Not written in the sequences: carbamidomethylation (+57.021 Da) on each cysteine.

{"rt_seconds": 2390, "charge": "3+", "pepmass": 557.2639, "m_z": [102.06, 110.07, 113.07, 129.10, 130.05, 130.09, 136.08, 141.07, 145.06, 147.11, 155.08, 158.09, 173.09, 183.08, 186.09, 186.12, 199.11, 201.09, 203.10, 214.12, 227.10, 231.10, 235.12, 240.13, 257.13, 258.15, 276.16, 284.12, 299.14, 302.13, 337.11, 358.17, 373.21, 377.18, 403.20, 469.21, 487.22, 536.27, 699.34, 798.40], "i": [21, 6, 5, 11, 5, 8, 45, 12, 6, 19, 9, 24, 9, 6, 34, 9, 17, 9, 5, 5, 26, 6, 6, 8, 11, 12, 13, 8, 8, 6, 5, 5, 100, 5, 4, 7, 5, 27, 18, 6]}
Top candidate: NAATEAEANVYYPEK [99%]
Mods: none
Molecular formula: C73H108N18O27
Precursor error: +4.0 ppm
Matched intensity: 88%
Cleavages seen: 10 of 14
Residues whose order the peaks leave open: N1-A2, A6-N9
Matched peaks: 102.06 [Imm-E] | 129.10 [y1-H2O] | 130.09 [y1-NH3] | 136.08 [Imm-Y] | 147.11 [y1] | 155.08 [int(AT-H2O)] | 158.09 [a2] | 173.09 [int(AT)] | 183.08 [int(EA-H2O)] | 186.09 [b2] | 186.12 [int(NV-CO)] | 199.11 [int(PE-CO)] | 201.09 [int(EA)] | 203.10 [int(TE-CO)] | 214.12 [int(NV)] | 227.10 [int(PE)] | 231.10 [int(TE)] | 257.13 [b3] | 258.15 [y2-H2O] | 276.16 [y2] | 284.12 [int(ATE-H2O)] | 302.13 [int(ATE)] | 358.17 [b4] | 373.21 [y3] | 377.18 [int(NVY)] | 469.21 [b5-H2O] | 487.22 [b5] | 536.27 [y4] | 699.34 [y5] | 798.40 [y6]

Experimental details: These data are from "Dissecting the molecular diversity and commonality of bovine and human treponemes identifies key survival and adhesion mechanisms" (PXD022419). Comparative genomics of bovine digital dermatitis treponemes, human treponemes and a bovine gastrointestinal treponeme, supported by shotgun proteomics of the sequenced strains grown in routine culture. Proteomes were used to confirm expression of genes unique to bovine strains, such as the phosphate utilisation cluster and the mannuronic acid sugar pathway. Recorded for this sample: material: cell pellet. Digested with trypsin. Instrument of acquisition: Q Exactive.